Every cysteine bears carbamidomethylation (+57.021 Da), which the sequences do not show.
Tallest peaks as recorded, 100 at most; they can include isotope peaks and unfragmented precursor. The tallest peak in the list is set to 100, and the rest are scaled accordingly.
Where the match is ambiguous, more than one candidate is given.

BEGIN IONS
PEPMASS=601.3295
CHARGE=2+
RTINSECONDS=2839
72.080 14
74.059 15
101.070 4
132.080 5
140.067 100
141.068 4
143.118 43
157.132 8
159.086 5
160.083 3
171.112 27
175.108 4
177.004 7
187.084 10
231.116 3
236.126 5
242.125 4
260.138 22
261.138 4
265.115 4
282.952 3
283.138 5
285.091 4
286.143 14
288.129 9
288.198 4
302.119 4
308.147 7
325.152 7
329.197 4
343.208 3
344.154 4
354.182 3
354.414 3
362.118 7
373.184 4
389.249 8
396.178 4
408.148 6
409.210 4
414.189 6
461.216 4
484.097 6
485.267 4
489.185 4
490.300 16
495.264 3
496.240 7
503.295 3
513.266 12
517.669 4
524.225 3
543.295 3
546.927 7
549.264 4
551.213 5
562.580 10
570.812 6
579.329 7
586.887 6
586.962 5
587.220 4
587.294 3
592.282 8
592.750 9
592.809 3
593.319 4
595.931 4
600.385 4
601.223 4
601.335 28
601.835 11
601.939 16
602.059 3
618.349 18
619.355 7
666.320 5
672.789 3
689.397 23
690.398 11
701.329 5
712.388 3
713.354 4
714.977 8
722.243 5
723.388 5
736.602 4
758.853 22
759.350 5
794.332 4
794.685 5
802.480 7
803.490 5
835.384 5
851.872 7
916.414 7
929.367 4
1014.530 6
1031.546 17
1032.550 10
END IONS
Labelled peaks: 288.198 y2 | 389.249 y3 | 490.300 y4 | 618.349 y5 | 689.397 y6 | 802.480 y7 | 1031.546 y9 | 171.112 b2 | 286.143 b3 | 513.266 b5 | 1014.530 y9-NH3 | 495.264 b5-H2O | 496.240 b5-NH3 | 143.118 a2 | 485.267 a5 | 592.809 prec-NH3²⁺ | 72.080 imm. V | 74.059 imm. T | 101.070 imm. Q | 619.355 y5+i | 690.398 y6+i | 803.490 y7+i | 1032.550 y9+i
Rank 1: AVS[Formyl]NLAQTTLR [90%]
Modifications: formylation on S3
Theoretical neutral mass: 1200.6463 Da
Mass error: -1.5 ppm
Matched intensity: 34%
Cleavages seen: 8 of 10
Observed mass: 1200.644 Da
Stretches of unproven order: A1-V2, L10-R11

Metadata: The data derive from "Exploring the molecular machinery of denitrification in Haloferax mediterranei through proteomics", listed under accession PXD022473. This one is from Haloferax mediterranei ATCC 33500. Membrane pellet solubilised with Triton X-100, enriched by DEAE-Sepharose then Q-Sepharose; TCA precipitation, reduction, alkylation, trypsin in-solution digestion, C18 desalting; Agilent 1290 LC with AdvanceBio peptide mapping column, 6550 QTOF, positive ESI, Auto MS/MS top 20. The sample: strain: R-4 (ATCC 33500); material: membrane fraction (detergent micelles); genotype: wild type; treatment: anaerobic with 50 mM nitrate (denitrifying); time: 6 days anaerobic incubation; medium: 20% salt water with 0.5% yeast extract; extract: Triton X-100 solubilised membrane proteins; method: reversed-phase peptide LC, positive ESI QTOF, Auto MS/MS. The peptides result from digestion with trypsin. Fragmentation = CID.